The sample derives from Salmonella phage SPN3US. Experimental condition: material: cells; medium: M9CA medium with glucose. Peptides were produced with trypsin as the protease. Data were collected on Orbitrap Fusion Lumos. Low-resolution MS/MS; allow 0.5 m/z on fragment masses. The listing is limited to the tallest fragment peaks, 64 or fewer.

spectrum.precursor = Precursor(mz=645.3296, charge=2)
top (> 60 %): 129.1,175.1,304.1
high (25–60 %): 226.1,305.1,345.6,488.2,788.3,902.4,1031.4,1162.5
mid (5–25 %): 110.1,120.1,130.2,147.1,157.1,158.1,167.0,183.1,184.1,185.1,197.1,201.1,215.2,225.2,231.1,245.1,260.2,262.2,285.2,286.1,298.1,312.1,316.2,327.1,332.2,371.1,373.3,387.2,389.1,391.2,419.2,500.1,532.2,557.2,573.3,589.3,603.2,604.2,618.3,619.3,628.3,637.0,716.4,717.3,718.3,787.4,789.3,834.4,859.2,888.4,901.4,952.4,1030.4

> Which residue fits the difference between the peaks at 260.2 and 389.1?
Here the gap is 128.9, a match for glutamate (E) with its residue mass of 129.0.

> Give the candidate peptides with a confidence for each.
- KMENALAIDER | almost certain

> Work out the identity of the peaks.
157.1 y1-H2O, 175.1 y1, 260.2 b2, 286.1 y2-H2O, 304.1 y2, 371.1 b3-H2O, 389.1 b3, 419.2 y3, 532.2 y4, 557.2 b5-NH3, 603.2 y5, 716.4 y6, 787.4 y7, 901.4 y8, 1030.4 y9

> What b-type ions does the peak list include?
b2 and b3.

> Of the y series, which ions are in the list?
y1, y2, y3, y4, y5, y6, y7, y8 and y9.

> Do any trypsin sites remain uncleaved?
The sequence shows 1: after K1.

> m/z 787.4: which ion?
The ion y7 accounts for m/z 787.4: the last 7 residues (ALAIDER), charge 1+.